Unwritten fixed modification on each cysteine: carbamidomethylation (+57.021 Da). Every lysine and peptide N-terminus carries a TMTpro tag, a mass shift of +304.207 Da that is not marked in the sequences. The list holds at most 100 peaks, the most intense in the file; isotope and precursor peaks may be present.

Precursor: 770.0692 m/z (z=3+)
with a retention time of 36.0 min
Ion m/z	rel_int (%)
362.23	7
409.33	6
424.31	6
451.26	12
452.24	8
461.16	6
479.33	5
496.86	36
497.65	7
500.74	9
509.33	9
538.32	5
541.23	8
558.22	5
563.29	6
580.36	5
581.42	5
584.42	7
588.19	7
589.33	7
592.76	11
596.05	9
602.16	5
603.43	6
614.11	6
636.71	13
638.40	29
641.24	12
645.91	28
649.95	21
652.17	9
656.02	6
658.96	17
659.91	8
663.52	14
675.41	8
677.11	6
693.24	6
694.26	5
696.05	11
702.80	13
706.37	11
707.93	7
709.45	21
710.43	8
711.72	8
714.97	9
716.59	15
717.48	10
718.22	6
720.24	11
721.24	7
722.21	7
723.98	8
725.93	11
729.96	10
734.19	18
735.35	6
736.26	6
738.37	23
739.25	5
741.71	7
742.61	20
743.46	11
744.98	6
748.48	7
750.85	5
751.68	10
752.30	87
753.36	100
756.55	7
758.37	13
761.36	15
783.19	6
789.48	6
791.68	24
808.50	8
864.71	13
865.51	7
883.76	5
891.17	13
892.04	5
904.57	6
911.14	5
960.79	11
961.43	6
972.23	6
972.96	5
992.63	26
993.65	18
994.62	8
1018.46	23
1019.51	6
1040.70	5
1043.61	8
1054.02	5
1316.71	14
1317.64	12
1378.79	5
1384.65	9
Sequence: SSPSGPSNPSNPSVEEK
Estimated probability: 99%
Modified residues: only the fixed ones | Formula: C85[13C]14H160N22[15N]4O36 | Mass error: +0.8 ppm | Bonds covered: 8 of 16 | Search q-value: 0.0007 | Protein match: BRI3-binding protein (BRI3BP, Q8WY22) | Position in protein: 207-223 | Species: Homo sapiens | Neutral mass: 2307.186 Da
Explained peaks:
451.26 → y1+ or a2+
479.33 → b2+
496.86 → y6++
580.36 → y2+
645.91 → y9++
649.95 → b11-H2O++
658.96 → b11++
663.52 → b4+
702.80 → y10++
709.45 → y3+
710.43 → y3+ 13C
791.68 → b14-H2O++
808.50 → y4+
904.57 → b7+
992.63 → y6+
993.65 → y6+ 13C
1018.46 → b8+
1019.51 → b8+ 13C
1316.71 → b11+
1317.64 → b11+ 13C

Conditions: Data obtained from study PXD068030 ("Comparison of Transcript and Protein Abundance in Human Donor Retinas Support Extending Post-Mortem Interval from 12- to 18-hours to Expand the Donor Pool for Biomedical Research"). Sample species: Homo sapiens. Sample details: material: retina (macular punch inferior to fovea); mixed in multiplex: post-mortem interval 12 h and 18 h, 7 donors; fraction: high pH fraction 17% acetonitrile. The peptides result from digestion with trypsin. Fragment spectra were generated by CID and measured on Orbitrap Eclipse. Expect fragment mass errors of up to 0.5 m/z.